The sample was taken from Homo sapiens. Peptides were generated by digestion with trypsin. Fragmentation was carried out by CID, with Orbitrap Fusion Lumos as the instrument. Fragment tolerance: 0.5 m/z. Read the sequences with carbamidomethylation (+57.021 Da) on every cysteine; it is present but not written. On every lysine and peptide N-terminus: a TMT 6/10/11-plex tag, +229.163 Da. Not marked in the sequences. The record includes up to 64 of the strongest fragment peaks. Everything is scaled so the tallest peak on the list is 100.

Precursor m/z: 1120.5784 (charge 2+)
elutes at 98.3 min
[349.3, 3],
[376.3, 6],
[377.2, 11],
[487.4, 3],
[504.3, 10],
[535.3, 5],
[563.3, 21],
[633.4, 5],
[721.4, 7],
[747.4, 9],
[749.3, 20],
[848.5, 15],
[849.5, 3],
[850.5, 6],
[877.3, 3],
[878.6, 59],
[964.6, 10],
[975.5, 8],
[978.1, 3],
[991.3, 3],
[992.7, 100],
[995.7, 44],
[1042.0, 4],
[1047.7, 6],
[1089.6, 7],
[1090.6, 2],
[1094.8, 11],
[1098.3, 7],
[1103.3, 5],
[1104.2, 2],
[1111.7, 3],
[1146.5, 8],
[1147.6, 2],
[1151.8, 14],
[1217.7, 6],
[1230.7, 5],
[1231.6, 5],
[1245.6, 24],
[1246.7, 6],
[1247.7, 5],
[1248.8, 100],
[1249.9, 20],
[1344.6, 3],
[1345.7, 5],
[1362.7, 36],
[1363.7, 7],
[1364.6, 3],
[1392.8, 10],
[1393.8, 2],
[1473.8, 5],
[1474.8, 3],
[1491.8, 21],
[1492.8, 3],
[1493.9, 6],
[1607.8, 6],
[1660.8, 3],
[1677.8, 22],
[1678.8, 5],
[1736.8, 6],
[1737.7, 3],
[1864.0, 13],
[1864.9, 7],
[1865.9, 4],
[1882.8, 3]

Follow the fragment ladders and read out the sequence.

Neutral mass 2239.142 Da (precursor m/z 1120.5784, 2+).

y series from the C-terminal end, starting value H2O + H+ (19.018):
y1 376.3: +357.3 = K(+229.16)
y2 504.3: +128.0 = Q
y3 633.4: +129.1 = E
y4 747.4: +114.0 = N
y5 848.5: +101.1 = T
y6 995.7: +147.2 = F
y7 1094.8: +99.1 = V
y8 1151.8: +57.0 = G
y9 1248.8: +97.0 = P
y10 1362.7: +113.9 = N
y11 1491.8: +129.1 = E
y12 1677.8: +186.0 = W
y13 1864.0: +186.2 = W
Last y ion to whole peptide (MH+): 376.1 = F with the terminal +229.16

We read the b series from the N-terminus, starting from a proton (1.007):
b1 377.2: +376.2 = F with the terminal +229.16
b2 563.3: +186.1 = W
b3 749.3: +186.0 = W
b4 878.6: +129.3 = E
b5 992.7: +114.1 = N
b6 1089.6: +96.9 = P
b7 1146.5: +56.9 = G
b8 1245.6: +99.1 = V
b9 1392.8: +147.2 = F
b10 1493.9: +101.1 = T
b11 1607.8: +113.9 = N
b12 1736.8: +129.0 = E
b13 1864.9: +128.1 = Q
End of the b ladder to MH+ - H2O: 357.2 = K(+229.16)

The matching sequence is FWWENPGVFTNEQK, which has a calculated mass of 2239.147 Da.

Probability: 99%
Interpreted peaks: y1+ at 376.3, y2+ at 504.3, y3+ at 633.4, y4+ at 747.4, y5+ at 848.5, y6+ at 995.7, y7+ at 1094.8, y8+ at 1151.8, y9+ at 1248.8, y10+ at 1362.7, y11+ at 1491.8, y12+ at 1677.8, y13+ at 1864.0, b1+ at 377.2, b2+ at 563.3, b3+ at 749.3, b4+ at 878.6, b5+ at 992.7, b6+ at 1089.6, b7+ at 1146.5, b8+ at 1245.6, b9+ at 1392.8, b10+ at 1493.9, b11+ at 1607.8, b12+ at 1736.8, b13+ at 1864.9, y2-NH3+ at 487.4, y9-H2O+ at 1230.7, y10-NH3+ at 1345.7, y11-H2O+ at 1473.8, y12-NH3+ at 1660.8, b5-NH3+ at 975.5, a1+ at 349.3, a2+ at 535.3, a3+ at 721.4, a4+ at 850.5, a5+ at 964.6, a8+ at 1217.7, prec-H2O++ at 1111.7, y5+ 13C at 849.5, b6+ 13C at 1090.6, b7+ 13C at 1147.6, b8+ 13C at 1246.7, y9+ 13C at 1249.9, y10+ 13C at 1363.7, b9+ 13C at 1393.8, y11+ 13C at 1492.8, y12+ 13C at 1678.8, b12+ 13C at 1737.7, b13+ 13C at 1865.9